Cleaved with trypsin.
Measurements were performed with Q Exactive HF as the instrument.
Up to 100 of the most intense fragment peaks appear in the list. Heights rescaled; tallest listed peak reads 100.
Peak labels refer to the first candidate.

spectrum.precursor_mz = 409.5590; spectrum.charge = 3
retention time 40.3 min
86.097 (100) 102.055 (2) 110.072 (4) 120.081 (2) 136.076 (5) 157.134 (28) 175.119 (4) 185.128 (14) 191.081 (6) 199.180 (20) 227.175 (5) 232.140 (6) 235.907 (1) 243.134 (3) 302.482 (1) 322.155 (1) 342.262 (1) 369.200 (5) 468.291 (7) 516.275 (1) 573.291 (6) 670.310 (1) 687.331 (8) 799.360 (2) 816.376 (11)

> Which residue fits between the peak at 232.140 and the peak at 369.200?
Between the peaks lies a gap of 137.060, matching histidine (H), for which the residue mass is 137.059.

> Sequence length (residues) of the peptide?
It contains 11 residues.

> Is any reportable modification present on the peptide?
None to report.

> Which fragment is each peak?
175.119 y1+; 232.140 y2+; 369.200 y3+; 516.275 y4+; 573.291 y5+; 687.331 y6+; 816.376 y7+; 227.175 b2+; 670.310 y6-NH3+; 199.180 a2+; 157.134 int. LA-CO; 185.128 int. LA; 243.134 int. LE; 86.097 Imm-L/I; 102.055 Imm-E; 110.072 Imm-H; 120.081 Imm-F

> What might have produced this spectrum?
ILALENGFHGR
Estimated probability: 99%

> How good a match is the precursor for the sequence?
Using the theoretical m/z of 409.5595, one obtains an error of -1.3 ppm.

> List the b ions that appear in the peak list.
b2.

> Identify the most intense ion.
The peak at m/z 86.097 comes from Imm-L/I, that is, the immonium ion of leucine or isoleucine.